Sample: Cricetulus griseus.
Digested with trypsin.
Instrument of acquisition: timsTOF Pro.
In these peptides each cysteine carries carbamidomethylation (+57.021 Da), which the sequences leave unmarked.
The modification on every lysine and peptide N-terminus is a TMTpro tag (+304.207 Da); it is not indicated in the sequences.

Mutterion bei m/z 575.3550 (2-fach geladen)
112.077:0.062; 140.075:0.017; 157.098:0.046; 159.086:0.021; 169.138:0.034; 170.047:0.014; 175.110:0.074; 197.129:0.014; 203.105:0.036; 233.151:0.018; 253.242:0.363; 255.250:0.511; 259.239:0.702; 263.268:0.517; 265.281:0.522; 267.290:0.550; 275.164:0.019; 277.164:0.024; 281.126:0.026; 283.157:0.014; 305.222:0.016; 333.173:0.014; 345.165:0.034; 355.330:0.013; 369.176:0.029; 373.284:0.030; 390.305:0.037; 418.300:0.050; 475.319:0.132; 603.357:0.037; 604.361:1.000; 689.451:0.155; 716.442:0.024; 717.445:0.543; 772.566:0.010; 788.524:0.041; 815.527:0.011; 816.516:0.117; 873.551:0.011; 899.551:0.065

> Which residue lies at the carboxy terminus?
L/I, leucine or isoleucine.

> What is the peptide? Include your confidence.
LGEIVTTI
Match probability: 98%

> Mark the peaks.
  233.151 y2
  390.305 a1
  418.300 b1
  475.319 b2
  604.361 b3
  689.451 a4
  717.445 b4
  788.524 a5
  816.516 b5
  899.551 b6-H2O